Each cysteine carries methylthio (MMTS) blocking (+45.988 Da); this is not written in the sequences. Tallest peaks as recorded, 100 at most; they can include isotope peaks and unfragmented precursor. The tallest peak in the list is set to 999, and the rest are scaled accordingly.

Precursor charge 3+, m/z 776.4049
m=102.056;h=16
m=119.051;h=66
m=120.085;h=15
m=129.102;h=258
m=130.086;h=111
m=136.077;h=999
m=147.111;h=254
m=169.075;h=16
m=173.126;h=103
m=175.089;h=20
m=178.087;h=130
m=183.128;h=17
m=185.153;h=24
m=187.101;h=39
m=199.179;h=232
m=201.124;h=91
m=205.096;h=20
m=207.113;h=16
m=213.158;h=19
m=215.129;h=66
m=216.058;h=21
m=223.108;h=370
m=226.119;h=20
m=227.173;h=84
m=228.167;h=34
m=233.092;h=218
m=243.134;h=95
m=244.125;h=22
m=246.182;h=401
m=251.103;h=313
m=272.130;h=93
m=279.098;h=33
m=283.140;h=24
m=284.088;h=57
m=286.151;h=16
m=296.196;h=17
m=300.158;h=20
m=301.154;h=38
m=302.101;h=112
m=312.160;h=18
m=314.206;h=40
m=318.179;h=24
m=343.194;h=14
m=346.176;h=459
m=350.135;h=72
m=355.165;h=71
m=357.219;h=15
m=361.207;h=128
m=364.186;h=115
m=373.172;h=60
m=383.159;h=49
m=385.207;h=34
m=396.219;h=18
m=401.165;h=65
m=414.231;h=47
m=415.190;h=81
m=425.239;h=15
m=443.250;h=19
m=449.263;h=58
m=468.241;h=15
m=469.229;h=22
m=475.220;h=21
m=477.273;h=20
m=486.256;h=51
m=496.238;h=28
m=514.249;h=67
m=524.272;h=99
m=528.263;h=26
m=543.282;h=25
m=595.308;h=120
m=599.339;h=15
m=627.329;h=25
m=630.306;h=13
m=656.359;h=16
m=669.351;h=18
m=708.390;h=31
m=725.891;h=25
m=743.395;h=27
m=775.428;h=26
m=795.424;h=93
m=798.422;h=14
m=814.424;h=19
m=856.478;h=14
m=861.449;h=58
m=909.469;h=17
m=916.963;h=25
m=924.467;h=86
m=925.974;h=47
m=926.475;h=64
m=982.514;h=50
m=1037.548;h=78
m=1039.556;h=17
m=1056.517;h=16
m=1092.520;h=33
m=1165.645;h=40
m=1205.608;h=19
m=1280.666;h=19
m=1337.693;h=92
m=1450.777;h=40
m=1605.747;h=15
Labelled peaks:
147.11,y(1)
246.18,y(2)
361.21,y(3)
524.27,y(4)
595.31,y(5)
708.39,y(6)
795.42,y(7)
924.47,y(8)
1037.55,y(9)
1165.65,y(10)
1280.67,y(11)
1337.69,y(12)
669.35,y(12)²⁺
1450.78,y(13)
725.89,y(13)²⁺
861.45,y(16)²⁺
925.97,y(17)²⁺
982.51,y(18)²⁺
251.10,b(2)
364.19,b(3)
477.27,b(4)
129.10,y(1)-H2O
130.09,y(1)-NH3
343.19,y(3)-H2O
916.96,y(17)-H2O²⁺
233.09,b(2)-H2O
346.18,b(3)-H2O
223.11,a(2)
199.18,LI-CO internal
201.12,SL internal
213.16,VL internal
227.17,LI internal
243.13,IE internal
279.10,YD internal
296.20,SLI-H2O internal
314.21,SLI internal
350.14,AYD internal
385.21,GDVL internal
401.17,EGDV internal
414.23,LGDK internal
443.25,SLIE internal
486.26,DKLE internal
102.06,immonium E
136.08,immonium Y
926.48,y(17)²⁺+i
First choice: YSLIEGDVLGDKLESIAYDVK - confident
PTMs: none
Elemental formula: C105H167N23O36
Calculated mass: 2326.1944 Da
Mass error: -0.7 ppm
Share of listed intensity explained: 75%
Backbone bonds with an ion: 17 of 20
Observed mass: 2326.193 Da
Order taken from the database: Y1-S2, G6-V8

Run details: The origin of the sample is Solanum tuberosum. The study compares tuber proteomes of potato cultivars and diploid Solanum hybrid clones that are highly resistant or susceptible to the soft-rot bacterium Dickeya solani. Tubers were wounded and inoculated with bacteria, mock-inoculated with water, or left intact, and sampled 8 hours later for label-free proteomics. Conditions of this sample: material: tuber tissue. The sample was digested using trypsin. MS/MS acquired on Q Exactive.